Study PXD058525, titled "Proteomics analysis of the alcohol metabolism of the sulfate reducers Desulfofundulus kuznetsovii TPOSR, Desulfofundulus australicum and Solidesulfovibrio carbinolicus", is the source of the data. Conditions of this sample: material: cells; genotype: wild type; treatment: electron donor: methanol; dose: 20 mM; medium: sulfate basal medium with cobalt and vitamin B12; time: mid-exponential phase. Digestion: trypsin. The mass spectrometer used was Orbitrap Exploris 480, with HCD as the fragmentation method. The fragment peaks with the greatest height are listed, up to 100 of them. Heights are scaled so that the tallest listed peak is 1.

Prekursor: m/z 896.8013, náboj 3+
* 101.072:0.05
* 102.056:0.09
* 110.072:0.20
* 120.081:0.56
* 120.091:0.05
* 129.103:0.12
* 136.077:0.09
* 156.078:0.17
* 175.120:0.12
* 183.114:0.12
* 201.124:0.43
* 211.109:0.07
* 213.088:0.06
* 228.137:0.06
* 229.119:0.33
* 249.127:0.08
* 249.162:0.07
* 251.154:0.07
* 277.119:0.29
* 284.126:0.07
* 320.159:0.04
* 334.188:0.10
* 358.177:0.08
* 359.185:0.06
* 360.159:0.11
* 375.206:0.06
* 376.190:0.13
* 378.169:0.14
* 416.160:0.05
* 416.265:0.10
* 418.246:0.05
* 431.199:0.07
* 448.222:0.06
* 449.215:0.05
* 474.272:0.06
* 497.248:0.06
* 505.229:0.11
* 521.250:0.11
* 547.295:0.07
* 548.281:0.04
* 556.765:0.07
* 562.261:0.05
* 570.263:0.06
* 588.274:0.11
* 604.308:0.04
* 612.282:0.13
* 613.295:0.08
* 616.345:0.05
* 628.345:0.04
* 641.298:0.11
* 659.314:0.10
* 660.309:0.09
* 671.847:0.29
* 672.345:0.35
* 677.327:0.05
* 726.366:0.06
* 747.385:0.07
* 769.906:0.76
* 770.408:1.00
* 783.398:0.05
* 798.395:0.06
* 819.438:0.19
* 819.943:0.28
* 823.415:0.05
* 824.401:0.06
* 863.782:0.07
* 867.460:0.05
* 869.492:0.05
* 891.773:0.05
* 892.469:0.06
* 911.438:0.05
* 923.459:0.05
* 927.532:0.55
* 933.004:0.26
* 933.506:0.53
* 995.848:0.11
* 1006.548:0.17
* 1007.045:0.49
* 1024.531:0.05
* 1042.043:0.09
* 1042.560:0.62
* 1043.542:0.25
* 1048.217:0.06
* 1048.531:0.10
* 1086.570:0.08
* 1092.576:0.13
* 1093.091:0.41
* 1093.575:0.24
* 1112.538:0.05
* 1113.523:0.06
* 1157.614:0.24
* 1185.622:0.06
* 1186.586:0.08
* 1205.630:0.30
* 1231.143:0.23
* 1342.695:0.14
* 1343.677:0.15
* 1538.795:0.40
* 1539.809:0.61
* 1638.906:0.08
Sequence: EVFETAFAGVVPVHYDPTLAEAVAR
Match confidence: 99%
Competing matches: none close
Mods: none
Molecular formula: C124H186N30O37
Matched intensity: 66%
Cleavages seen: 15 of 24
Residues whose order the peaks leave open: E1-V2, A8-V10, P12-V13, P17-L19, A20-E21, A22-A24
Peak assignments: y1 175.12; y4 416.27; y6 616.35; y9 927.53; y10 1042.56; y11 1205.63; y12 1342.70; y12^2+ 671.85; y14 1538.80; y14^2+ 769.91; y15^2+ 819.44; y18^2+ 933.00; y19^2+ 1006.55; y20^2+ 1042.04; y21^2+ 1092.58; b2 229.12; b3 376.19; b4 505.23; b6 677.33; b7 824.40; y10-H2O 1024.53; b2-H2O 211.11; b3-H2O 358.18; b5-H2O 588.27; b6-H2O 659.31; a1 102.06; a2 201.12; DP internal 213.09; AGV internal 228.14; FE-CO internal 249.13; FE internal 277.12; PVH internal 334.19; FET-H2O internal 360.16; FAGV internal 375.21; FET internal 378.17; HYD internal 416.16; PVHYD internal 612.28; immonium H 110.07; immonium F 120.08; immonium Y 136.08; y12^2+ isotope 672.35; y14^2+ isotope 770.41; y15^2+ isotope 819.94; y18^2+ isotope 933.51; y14 isotope 1539.81